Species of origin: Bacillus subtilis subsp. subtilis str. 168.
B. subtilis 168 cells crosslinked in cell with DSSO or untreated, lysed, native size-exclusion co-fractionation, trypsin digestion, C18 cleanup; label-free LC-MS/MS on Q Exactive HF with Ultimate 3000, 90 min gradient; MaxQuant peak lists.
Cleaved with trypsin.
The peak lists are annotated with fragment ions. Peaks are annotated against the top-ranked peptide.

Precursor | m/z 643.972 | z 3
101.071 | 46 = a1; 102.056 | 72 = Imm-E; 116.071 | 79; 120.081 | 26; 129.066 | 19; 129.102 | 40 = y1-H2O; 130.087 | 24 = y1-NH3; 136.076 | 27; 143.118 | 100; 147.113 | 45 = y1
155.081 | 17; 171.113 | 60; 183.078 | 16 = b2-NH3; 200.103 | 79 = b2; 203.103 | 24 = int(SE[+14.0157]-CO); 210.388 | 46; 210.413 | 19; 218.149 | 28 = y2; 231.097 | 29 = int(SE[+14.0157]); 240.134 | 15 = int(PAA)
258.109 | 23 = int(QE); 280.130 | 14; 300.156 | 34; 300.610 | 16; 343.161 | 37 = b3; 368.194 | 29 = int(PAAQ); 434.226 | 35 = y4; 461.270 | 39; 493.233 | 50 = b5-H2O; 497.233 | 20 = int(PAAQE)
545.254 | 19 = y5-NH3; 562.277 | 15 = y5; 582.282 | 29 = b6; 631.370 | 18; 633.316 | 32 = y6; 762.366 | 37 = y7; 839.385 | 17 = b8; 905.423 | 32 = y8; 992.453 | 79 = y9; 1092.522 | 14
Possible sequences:
- QAE[+14.0157]PAAQEVSE[+14.0157]EAQSEAK (0.80)
- something else (0.20)